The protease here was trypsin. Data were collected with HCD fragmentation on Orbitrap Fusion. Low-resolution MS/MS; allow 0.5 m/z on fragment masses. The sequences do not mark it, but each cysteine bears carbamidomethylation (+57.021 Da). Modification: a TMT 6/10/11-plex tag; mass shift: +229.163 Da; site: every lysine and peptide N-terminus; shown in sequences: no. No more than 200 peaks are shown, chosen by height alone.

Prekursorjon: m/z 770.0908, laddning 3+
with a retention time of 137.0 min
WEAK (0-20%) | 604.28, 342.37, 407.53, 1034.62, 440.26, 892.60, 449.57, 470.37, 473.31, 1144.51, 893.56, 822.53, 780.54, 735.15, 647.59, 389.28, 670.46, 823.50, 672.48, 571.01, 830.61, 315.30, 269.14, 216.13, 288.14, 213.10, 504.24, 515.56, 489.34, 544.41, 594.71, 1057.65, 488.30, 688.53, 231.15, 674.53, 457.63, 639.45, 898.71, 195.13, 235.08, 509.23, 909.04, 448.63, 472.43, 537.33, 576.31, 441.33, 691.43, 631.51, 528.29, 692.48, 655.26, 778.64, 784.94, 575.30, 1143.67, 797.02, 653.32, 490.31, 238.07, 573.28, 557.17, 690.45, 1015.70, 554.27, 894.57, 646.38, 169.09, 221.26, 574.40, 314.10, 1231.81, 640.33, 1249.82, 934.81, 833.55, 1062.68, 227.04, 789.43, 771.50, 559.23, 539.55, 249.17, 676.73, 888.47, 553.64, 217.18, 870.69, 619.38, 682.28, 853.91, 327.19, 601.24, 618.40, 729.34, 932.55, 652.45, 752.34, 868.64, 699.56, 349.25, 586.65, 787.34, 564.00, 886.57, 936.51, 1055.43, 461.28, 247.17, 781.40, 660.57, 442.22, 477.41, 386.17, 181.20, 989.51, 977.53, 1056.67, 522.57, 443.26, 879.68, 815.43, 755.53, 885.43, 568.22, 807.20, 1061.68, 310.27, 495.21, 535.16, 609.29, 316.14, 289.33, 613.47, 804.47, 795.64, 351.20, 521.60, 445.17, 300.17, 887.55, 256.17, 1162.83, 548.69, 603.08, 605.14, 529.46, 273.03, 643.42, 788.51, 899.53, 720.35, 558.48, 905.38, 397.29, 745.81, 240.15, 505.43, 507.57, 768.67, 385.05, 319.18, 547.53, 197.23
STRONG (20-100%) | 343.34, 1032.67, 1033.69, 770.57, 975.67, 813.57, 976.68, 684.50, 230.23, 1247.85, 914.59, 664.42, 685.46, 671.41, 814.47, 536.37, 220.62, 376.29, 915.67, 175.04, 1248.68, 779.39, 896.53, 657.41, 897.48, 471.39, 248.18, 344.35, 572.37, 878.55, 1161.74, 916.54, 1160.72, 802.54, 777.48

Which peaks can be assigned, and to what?
b1: 343.34
y9: 1032.67
y8: 975.67
b5: 813.57
y8 isotope: 976.68
b4: 684.50
y11: 1247.85
b6: 914.59
y5: 664.42
b5 isotope: 814.47
y4: 536.37
y11 isotope: 1248.68
y7: 878.55
y10: 1160.72
y6: 777.48
y3: 389.28
a1: 315.30
y4 isotope: 537.33
y6 isotope: 778.64
y15^2+ or a6: 886.57
y7 isotope: 879.68
b7: 1061.68

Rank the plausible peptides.
1) LPPFETFSQGPTLQFTLR - 0.99

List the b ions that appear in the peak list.
b1, b4, b5, b6 and b7.

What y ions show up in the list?
y3, y4, y5, y6, y7, y8, y9, y10 and y11.